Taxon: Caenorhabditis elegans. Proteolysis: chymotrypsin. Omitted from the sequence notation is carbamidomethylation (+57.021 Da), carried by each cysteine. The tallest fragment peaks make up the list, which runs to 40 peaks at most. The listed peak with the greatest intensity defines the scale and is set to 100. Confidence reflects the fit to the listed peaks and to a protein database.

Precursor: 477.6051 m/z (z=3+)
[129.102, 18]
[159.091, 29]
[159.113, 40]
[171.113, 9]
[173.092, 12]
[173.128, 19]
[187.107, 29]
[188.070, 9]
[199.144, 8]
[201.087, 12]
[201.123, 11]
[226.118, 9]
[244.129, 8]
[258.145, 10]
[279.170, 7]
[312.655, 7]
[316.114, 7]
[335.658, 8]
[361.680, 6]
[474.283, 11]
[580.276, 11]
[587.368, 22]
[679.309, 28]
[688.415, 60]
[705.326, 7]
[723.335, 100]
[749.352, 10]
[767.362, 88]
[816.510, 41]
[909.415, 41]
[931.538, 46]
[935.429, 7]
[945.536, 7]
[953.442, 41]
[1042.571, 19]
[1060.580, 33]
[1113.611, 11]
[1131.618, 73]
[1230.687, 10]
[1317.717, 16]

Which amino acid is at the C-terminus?
W (tryptophan).

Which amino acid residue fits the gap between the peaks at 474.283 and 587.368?
A gap of 113.085 fits leucine or isoleucine (L/I), residue mass 113.084.

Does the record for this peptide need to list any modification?
No, none.

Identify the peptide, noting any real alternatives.
LSVAEDKTIRLW
Reliability: confident

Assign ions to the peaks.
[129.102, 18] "?"
[159.091, 29] "Imm-W"
[159.113, 40] "internal-SV-CO"
[171.113, 9] "internal-VA"
[173.092, 12] "internal-AE-CO"
[173.128, 19] "a2"
[187.107, 29] "internal-SV"
[188.070, 9] "?"
[199.144, 8] "?"
[201.087, 12] "internal-AE"
[201.123, 11] "b2"
[226.118, 9] "?"
[244.129, 8] "internal-DK"
[258.145, 10] "internal-SVA"
[279.170, 7] "?"
[312.655, 7] "?"
[316.114, 7] "internal-AED"
[335.658, 8] "?"
[361.680, 6] "?"
[474.283, 11] "y3"
[580.276, 11] "?"
[587.368, 22] "y4"
[679.309, 28] "?"
[688.415, 60] "y5"
[705.326, 7] "?"
[723.335, 100] "?"
[749.352, 10] "?"
[767.362, 88] "?"
[816.510, 41] "y6"
[909.415, 41] "?"
[931.538, 46] "y7"
[935.429, 7] "?"
[945.536, 7] "?"
[953.442, 41] "?"
[1042.571, 19] "y8-H2O"
[1060.580, 33] "y8"
[1113.611, 11] "?"
[1131.618, 73] "y9"
[1230.687, 10] "y10"
[1317.717, 16] "y11"